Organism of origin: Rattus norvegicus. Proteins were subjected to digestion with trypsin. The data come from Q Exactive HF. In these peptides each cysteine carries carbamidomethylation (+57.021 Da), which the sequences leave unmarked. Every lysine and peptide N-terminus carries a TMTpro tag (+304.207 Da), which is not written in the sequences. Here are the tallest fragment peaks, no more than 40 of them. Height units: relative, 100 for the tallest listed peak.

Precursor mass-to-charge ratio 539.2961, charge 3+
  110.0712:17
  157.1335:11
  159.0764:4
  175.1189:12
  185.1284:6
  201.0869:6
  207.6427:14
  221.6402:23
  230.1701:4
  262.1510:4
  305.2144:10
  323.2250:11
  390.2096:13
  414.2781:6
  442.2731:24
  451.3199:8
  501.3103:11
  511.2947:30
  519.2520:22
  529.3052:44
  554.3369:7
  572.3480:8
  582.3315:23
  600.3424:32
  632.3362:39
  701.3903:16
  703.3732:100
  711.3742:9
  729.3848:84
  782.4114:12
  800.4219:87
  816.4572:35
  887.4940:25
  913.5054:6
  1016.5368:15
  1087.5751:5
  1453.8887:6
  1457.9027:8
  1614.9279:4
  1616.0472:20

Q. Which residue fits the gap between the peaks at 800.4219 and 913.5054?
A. Difference 113.0835, in line with leucine or isoleucine (L/I) (residue mass 113.0841).

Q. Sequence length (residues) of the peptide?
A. Number of residues: 12.

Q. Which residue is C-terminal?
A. Arginine, R.

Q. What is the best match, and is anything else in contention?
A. HSAEAIALEQSR [confident, 99%]

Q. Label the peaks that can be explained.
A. 175.1189 -> y1 +R, 262.1510 -> y2 +S, 390.2096 -> y3 +Q, 519.2520 -> y4 +E, 632.3362 -> y5 +L, 703.3732 -> y6 +A, 816.4572 -> y7 +I, 887.4940 -> y8 +A, 1016.5368 -> y9 +E, 1087.5751 -> y10 +A, 442.2731 -> b1 +H, 221.6402 -> b1^2, 529.3052 -> b2 +S, 600.3424 -> b3 +A, 729.3848 -> b4 +E, 800.4219 -> b5 +A, 913.5054 -> b6 +I, 511.2947 -> b2-H2O, 582.3315 -> b3-H2O, 711.3742 -> b4-H2O, 782.4114 -> b5-H2O, 414.2781 -> a1, 501.3103 -> a2, 572.3480 -> a3, 701.3903 -> a4, 157.1335 -> internal AI-CO, 159.0764 -> internal SA, 185.1284 -> internal AI, 201.0869 -> internal AE, 110.0712 -> immonium H, 305.2144 -> whole tag

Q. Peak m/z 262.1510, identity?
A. m/z 262.1510: y2, the last 2 residues (SR), charge 1+.